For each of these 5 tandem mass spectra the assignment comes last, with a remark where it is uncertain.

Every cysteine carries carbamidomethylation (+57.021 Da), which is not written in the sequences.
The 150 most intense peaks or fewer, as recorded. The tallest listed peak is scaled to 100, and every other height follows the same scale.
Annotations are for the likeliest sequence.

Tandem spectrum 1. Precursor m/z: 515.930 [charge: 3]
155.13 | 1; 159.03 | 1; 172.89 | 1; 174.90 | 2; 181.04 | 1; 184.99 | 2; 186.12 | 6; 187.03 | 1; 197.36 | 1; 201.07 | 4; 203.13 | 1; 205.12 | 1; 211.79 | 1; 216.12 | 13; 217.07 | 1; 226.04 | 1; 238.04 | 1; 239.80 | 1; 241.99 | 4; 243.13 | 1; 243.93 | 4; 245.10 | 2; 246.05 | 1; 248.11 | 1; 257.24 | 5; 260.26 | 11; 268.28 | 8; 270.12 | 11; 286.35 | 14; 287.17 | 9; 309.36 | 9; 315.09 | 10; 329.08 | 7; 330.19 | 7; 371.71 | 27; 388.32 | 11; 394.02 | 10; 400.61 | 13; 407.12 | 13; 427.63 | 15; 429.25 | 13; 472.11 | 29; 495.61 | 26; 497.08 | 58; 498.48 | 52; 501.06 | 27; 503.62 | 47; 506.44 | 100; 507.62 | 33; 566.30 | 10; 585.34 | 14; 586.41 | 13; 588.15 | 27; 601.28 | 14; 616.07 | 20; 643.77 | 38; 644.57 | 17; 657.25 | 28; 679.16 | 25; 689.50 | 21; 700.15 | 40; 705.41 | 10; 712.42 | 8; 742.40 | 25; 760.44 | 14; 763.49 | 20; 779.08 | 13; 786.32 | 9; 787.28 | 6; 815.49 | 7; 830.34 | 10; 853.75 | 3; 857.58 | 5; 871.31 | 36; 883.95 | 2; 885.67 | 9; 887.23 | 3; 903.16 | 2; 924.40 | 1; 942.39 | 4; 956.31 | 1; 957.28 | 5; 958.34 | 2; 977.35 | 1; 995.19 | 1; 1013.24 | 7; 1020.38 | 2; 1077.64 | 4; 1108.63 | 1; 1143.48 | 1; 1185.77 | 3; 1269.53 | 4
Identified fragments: no assignments
Peptide: no reliable match

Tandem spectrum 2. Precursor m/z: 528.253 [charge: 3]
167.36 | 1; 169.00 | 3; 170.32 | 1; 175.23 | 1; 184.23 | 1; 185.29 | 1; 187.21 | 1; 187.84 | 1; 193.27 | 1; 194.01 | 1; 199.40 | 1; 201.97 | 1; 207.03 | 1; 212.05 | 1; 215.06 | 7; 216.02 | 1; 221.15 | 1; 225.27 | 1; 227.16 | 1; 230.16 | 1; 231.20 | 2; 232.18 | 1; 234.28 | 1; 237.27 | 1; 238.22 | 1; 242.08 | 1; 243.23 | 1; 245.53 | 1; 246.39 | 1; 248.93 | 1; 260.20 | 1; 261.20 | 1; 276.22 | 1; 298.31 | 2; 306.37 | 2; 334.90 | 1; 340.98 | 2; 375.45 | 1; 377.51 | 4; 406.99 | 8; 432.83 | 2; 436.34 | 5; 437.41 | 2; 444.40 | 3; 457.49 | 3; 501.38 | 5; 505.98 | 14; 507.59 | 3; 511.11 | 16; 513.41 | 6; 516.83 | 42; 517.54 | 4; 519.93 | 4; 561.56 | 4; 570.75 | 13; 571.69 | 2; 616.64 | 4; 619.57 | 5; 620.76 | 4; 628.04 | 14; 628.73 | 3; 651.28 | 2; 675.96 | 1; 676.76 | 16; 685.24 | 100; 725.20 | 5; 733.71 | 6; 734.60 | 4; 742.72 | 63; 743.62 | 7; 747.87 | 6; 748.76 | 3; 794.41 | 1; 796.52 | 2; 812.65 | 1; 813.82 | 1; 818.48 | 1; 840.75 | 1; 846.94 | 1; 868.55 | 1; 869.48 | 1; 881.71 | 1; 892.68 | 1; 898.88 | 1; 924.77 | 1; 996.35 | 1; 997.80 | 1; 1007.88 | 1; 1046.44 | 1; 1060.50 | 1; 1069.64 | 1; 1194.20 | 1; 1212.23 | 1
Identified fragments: 377.51 [y6^2+], 505.98 [y8^2+], 570.75 [y9^2+], 628.04 [y10^2+], 685.24 [y11^2+], 742.72 [y12^2+], 215.06 [b2], 444.40 [b4], 676.76 [y11-NH3^2+]
Peptide: VDNDENE(me)HQLSLR (0.75) / VDNDE(me)NEHQLSLR (0.15)

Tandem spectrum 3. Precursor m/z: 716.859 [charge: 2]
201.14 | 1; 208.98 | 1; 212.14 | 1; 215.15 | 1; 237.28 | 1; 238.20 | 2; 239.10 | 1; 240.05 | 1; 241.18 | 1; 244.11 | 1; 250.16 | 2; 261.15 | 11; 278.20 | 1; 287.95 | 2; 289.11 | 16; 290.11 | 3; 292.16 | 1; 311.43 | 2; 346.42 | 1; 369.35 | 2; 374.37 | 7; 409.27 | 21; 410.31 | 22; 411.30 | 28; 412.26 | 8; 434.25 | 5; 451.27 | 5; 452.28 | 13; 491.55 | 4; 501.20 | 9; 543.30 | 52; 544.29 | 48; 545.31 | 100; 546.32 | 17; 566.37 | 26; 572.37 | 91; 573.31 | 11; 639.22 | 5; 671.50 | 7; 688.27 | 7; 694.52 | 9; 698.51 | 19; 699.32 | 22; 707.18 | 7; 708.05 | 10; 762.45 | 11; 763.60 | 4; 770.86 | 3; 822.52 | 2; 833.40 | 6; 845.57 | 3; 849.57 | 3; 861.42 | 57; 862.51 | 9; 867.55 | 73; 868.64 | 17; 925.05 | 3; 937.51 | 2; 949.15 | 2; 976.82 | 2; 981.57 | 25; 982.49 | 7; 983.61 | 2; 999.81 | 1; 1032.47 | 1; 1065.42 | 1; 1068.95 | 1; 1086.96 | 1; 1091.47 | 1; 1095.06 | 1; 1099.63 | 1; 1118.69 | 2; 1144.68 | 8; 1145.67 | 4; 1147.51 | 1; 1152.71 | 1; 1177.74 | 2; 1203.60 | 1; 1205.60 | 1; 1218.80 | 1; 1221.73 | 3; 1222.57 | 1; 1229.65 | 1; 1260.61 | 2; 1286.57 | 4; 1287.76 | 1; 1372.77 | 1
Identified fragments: 572.37 [y5], 671.50 [y6], 867.55 [y8], 981.57 [y9], 491.55 [y9^2+], 1144.68 [y10], 289.11 [b2], 452.28 [b3], 566.37 [b4], 762.45 [b6], 861.42 [b7], 1286.57 [b11], 849.57 [y8-H2O], 434.25 [b3-H2O], 261.15 [a2], 833.40 [a7], 708.05 [precursor-H2O^2+], 573.31 [y5 13C], 763.60 [b6 13C], 862.51 [b7 13C], 868.64 [y8 13C], 982.49 [y9 13C], 1145.67 [y10 13C], 1287.76 [b11 13C]
Peptide: (+26)-DFYNPVVPEAQK (0.85)
Monoisotopic mass: 1431.7034 Da | Cleavages seen: 6 of 11 | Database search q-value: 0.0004 | Order not shown by the fragments: D1-F2, P5-V6, P8-Q11

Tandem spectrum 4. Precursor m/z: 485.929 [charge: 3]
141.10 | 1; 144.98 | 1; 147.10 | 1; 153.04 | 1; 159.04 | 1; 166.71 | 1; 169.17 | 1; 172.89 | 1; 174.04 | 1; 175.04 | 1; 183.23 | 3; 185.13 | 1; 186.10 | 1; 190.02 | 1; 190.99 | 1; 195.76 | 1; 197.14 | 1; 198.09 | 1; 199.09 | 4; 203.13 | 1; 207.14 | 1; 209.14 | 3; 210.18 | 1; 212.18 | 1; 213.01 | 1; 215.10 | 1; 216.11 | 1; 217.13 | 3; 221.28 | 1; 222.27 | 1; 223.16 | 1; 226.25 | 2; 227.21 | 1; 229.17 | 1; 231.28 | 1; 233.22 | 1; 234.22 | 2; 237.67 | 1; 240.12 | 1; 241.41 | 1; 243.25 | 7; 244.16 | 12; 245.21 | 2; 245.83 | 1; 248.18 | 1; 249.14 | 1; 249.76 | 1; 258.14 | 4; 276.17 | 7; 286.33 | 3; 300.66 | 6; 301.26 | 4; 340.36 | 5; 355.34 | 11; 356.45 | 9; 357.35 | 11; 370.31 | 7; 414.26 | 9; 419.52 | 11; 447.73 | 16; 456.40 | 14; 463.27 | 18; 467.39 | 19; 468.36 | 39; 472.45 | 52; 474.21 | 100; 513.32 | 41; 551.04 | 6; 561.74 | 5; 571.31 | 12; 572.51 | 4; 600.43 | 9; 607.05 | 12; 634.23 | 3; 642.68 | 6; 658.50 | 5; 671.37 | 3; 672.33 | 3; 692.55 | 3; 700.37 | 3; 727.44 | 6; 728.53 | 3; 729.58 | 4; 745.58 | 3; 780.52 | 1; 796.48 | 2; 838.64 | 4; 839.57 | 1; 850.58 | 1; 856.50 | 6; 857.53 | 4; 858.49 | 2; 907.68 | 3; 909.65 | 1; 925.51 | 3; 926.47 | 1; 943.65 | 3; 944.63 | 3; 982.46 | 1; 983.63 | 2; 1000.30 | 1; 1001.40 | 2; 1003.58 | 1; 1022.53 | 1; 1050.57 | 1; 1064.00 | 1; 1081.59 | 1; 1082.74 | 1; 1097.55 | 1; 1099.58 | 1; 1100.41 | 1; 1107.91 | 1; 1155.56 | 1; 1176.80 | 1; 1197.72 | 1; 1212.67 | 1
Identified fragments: 244.16 [y2], 357.35 [y3], 456.40 [y4], 571.31 [y5], 286.33 [y5^2+], 658.50 [y6], 745.58 [y7], 856.50 [y8], 943.65 [y9], 472.45 [y9^2+], 642.68 [y12^2+], 447.73 [y13^3+], 301.26 [b3], 414.26 [b4], 513.32 [b5], 600.43 [b6], 300.66 [b6^2+], 607.05 [b12^2+], 727.44 [y7-H2O], 925.51 [y9-H2O], 463.27 [y9-H2O^2+], 728.53 [y7-H2O 13C], 857.53 [y8 13C], 926.47 [y9-H2O 13C]
Peptide: DGKLVSE(-h2o)SSDVLPK (0.70) / DGKLVSES(-h2o)SDVLPK (0.15)

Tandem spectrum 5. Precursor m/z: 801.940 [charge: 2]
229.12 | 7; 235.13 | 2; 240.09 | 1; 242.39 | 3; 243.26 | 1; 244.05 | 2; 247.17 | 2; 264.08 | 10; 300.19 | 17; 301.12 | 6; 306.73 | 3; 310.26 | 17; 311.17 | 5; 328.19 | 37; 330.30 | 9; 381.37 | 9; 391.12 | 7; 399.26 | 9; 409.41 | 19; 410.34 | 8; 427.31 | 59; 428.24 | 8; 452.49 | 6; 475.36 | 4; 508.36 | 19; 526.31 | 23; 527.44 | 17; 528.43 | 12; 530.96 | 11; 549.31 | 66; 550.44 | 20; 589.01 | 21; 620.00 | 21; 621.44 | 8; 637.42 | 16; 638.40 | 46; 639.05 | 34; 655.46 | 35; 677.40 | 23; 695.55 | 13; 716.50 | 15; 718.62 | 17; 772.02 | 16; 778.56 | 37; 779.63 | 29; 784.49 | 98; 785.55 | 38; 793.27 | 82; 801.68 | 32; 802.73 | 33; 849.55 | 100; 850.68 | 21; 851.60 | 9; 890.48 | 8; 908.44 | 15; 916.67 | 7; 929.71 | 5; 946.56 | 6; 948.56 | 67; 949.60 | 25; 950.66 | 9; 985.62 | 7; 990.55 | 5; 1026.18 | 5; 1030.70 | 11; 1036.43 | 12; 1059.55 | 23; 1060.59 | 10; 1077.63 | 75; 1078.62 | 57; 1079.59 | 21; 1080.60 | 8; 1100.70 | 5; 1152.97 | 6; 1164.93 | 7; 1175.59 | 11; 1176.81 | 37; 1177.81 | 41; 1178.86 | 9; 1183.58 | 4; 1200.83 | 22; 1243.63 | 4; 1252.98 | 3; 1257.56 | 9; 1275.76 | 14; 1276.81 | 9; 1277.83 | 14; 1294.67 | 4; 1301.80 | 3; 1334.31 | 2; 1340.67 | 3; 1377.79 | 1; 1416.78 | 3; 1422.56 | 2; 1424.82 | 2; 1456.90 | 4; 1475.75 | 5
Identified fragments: 381.37 [y3], 452.49 [y4], 549.31 [y5], 677.40 [y6], 778.56 [y7], 849.55 [y8], 948.56 [y9], 1077.63 [y10], 1176.81 [y11], 589.01 [y11^2+], 638.40 [y12^2+], 716.50 [y14^2+], 229.12 [b2], 328.19 [b3], 427.31 [b4], 526.31 [b5], 655.46 [b6], 1456.90 [b14], 508.36 [b5-H2O], 637.42 [b6-H2O], 908.44 [b9-H2O], 300.19 [a3], 399.26 [a4], 310.26 [y2 or b3-H2O], 1275.76 [y12 or b13-H2O], 793.27 [precursor-H2O^2+], 428.24 [b4 13C], 550.44 [y5 13C], 850.68 [y8 13C], 949.60 [y9 13C], 1078.62 [y10 13C]
Peptide: (ac)-EGVVVEVATKPAAYK (0.85)
Monoisotopic mass: 1601.8665 Da | Cleavages seen: 13 of 14 | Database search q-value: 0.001 | Order not shown by the fragments: A13-Y14

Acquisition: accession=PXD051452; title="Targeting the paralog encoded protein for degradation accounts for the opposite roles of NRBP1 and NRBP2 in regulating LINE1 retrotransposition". Organism(s): Homo sapiens. The study asks how the paralogous pseudokinases NRBP1 and NRBP2 regulate LINE1 retrotransposition. Endogenous NRBP1/2 was immunoprecipitated from MCF-7 cells with an antibody recognising both proteins and compared with a normal rabbit IgG control, in three replicates, to define the interactome. Digest: trypsin. Low-resolution MS/MS; allow 0.5 m/z on fragment masses.